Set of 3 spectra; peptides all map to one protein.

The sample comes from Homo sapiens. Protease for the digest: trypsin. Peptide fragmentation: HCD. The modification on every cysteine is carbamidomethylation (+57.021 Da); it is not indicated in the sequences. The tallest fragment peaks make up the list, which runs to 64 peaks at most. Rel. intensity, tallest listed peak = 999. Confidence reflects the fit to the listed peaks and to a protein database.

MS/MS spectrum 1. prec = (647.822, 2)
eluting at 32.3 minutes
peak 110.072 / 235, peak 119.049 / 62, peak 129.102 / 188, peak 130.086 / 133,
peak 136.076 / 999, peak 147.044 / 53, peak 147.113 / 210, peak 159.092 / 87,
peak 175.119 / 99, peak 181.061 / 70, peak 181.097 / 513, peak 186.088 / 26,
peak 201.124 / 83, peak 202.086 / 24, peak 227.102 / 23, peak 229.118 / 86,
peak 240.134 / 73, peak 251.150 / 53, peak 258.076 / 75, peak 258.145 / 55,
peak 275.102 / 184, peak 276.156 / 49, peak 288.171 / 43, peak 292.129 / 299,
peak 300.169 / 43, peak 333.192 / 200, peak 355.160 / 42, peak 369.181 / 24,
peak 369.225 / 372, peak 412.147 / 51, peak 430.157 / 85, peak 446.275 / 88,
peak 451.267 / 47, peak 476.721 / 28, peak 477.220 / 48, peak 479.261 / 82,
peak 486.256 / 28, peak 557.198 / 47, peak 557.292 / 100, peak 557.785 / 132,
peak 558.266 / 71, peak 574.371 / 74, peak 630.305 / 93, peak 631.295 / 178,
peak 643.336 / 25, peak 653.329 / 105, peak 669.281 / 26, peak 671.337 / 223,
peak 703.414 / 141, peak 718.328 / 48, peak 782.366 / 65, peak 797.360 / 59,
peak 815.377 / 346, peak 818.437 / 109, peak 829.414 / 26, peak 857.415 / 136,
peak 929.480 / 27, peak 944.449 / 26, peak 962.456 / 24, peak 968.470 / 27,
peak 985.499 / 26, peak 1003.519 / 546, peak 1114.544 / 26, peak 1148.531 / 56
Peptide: YQGQDEKLWK (99%)
Fragment annotation:
y1-H2O 129.102
y1-NH3 130.086
Y immonium 136.076
y1 147.113
W immonium 159.092
QG internal 186.088
EK-H2O internal 240.134
EK internal 258.145
b2-NH3 275.102
b2 292.129
LW internal 300.169
y2 333.192
GQDE internal 430.157
y3 446.275
DEKL internal 486.256
y9-H2O²⁺ 557.292
y9-NH3²⁺ 557.785
y4 574.371
y5 703.414
y6 818.437
y7-NH3 929.480
b8-H2O 944.449
b8 962.456
y8-H2O 985.499
y8 1003.519
y9-NH3 1114.544
b9 1148.531

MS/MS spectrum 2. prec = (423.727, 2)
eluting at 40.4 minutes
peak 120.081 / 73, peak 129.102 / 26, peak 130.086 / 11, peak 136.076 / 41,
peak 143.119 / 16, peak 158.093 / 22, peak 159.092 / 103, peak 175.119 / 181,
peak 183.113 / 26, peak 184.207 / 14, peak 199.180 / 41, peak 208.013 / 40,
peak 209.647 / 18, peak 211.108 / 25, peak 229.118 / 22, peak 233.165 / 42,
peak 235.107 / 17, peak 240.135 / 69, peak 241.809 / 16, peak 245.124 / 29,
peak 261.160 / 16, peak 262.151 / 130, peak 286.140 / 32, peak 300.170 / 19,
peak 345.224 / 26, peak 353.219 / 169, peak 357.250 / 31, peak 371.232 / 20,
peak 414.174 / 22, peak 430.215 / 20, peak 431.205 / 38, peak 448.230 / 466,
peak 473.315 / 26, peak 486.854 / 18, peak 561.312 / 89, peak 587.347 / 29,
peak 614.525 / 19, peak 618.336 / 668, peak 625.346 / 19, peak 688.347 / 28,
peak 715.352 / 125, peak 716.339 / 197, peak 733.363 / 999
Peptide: LN[+0.9840]GLWSR (99%)
Fragment annotation:
y1-NH3 158.093
W immonium 159.092
y1 175.119
b2-H2O 211.108
b2 229.118
y2-NH3 245.124
y2 262.151
b3 286.140
LW internal 300.170
y3-H2O 430.215
y3-NH3 431.205
y3 448.230
y4 561.312
y5 618.336
y6-H2O 715.352
y6-NH3 716.339
y6 733.363

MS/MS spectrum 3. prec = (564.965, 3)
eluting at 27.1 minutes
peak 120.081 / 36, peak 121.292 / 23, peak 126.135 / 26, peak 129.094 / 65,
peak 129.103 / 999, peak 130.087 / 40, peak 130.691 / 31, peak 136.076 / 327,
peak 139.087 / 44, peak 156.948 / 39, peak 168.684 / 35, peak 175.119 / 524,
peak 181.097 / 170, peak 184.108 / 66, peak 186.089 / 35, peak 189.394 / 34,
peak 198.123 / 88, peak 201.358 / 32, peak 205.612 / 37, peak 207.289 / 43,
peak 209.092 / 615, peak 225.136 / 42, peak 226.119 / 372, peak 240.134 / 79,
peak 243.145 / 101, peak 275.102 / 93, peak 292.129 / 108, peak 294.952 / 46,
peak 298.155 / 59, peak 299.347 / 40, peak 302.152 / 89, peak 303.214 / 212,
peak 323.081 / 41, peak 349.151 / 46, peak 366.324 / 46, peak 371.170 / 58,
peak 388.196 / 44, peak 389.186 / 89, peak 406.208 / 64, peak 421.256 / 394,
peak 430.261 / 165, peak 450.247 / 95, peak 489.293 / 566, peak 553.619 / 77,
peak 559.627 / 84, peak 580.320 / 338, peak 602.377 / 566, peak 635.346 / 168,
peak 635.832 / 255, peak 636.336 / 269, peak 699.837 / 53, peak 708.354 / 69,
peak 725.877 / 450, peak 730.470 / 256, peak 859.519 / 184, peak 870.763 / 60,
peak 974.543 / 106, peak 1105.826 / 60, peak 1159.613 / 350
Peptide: NKYQGQDEKLWKR (99%)
Fragment annotation:
Y immonium 136.076
y1 175.119
QG internal 186.089
b2-H2O 225.136
b2-NH3 226.119
b2 243.145
YQ internal 292.129
y2 303.214
YQG internal 349.151
b3-H2O 388.196
b3-NH3 389.186
b3 406.208
y6-H2O²⁺ 421.256
y6²⁺ 430.261
y3 489.293
y9²⁺ 580.320
y4 602.377
y10-NH3²⁺ 635.832
y10-NH3²⁺ 13C 636.336
y11²⁺ 725.877
y5 730.470
y6 859.519
y7 974.543
y9 1159.613

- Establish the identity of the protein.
  Torsin-1A-interacting protein 1 (TOR1AIP1, Q5JTV8).

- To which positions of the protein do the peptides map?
  NKYQGQDEKLWKR (377-389), YQGQDEKLWK (379-388), LNGLWSR (557-563).

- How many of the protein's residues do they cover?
  Sequence coverage: 20/583 residues, 3%.